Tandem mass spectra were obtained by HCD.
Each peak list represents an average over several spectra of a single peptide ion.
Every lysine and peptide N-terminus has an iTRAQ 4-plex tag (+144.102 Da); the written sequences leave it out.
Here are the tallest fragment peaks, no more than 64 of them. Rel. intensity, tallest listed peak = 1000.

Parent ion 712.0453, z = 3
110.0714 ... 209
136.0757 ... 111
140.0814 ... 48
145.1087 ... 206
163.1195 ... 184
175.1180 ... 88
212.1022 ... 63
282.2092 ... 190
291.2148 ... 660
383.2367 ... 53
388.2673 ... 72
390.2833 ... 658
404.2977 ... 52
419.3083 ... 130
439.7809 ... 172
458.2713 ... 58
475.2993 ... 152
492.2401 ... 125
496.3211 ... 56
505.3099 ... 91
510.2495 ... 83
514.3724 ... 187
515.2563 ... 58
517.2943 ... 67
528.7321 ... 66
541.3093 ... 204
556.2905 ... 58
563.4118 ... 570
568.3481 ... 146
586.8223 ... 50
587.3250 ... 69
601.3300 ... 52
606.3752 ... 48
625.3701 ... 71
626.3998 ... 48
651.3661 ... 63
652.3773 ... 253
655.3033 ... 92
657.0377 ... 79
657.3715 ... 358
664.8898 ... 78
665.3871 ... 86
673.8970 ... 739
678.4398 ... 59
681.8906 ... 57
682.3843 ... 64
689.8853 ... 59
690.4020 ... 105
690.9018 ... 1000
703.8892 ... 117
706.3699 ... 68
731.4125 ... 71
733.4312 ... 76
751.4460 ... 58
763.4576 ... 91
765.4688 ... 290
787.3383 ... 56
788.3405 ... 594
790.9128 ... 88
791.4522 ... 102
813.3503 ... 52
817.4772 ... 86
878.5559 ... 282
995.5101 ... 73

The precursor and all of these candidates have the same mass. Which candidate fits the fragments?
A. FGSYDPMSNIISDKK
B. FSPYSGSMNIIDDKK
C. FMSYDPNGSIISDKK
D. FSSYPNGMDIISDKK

Answer: C
The number of matched b and y ions is 9 for A, 4 for B, 15 for C and 9 for D.

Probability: 99%
Fragment ions:
136.08 immonium Y
145.11 cleaved tag
212.10 int PN
282.21 y2^2
291.21 y1
383.24 y4^2
439.78 y5^2
492.24 b3-18
496.32 y6^2
510.25 b3
563.41 y2
568.35 y8^2
625.37 y9^2
655.30 b4-18
664.89 y10-18^2
665.39 y10-17^2
673.90 y10^2
678.44 y3
706.37 prec-17^3
731.41 y11^2
765.47 y4
788.34 b5
878.56 y5